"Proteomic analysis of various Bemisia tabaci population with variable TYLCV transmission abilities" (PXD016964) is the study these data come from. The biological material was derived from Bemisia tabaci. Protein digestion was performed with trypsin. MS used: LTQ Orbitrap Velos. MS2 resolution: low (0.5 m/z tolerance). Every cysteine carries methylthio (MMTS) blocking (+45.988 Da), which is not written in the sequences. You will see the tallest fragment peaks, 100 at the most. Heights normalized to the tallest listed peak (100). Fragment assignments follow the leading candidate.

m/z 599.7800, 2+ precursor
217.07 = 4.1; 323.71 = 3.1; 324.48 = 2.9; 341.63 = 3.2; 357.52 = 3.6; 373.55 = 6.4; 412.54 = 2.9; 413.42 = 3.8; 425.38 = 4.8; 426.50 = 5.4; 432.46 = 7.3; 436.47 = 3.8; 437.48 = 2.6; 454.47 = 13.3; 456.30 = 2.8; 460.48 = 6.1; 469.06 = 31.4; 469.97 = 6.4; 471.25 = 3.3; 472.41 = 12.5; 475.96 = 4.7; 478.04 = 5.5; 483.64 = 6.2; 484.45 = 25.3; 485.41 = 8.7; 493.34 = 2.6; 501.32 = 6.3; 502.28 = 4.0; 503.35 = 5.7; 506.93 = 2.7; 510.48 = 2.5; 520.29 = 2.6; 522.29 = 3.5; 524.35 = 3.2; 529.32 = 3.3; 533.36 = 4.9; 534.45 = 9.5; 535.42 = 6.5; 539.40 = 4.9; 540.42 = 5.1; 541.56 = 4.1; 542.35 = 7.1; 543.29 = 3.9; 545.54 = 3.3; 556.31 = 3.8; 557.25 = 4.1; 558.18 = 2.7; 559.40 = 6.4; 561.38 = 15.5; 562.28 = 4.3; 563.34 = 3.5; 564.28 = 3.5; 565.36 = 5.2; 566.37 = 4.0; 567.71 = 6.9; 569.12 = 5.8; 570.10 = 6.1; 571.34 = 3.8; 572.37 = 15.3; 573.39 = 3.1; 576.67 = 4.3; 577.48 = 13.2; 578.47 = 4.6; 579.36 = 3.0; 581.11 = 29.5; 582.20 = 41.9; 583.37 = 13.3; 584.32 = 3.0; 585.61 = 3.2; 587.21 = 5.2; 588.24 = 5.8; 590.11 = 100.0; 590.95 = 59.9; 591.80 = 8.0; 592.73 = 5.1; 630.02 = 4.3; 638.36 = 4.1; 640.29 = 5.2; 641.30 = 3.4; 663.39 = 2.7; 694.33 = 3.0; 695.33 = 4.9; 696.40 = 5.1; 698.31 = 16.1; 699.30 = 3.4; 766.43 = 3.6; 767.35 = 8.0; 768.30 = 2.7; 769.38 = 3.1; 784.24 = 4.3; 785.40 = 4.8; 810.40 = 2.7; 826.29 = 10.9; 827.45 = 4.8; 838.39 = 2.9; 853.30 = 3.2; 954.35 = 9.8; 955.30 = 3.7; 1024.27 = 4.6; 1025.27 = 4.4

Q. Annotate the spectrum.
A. a2 at 217.07, y8-H2O++ at 469.06, b4-NH3 at 484.45, b4-NH3 13C at 485.41, b4 at 501.32, y9++ at 534.45, y5 at 561.38, y5 13C at 562.28, b5 at 638.36, y6 at 698.31, y6 13C at 699.30, b6 at 767.35, b6 13C at 768.30, y7 at 826.29, y7 13C at 827.45, b7 at 838.39, y8 at 954.35, y8 13C at 955.30

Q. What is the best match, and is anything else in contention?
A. {"MIQQHEAADR": "90%"}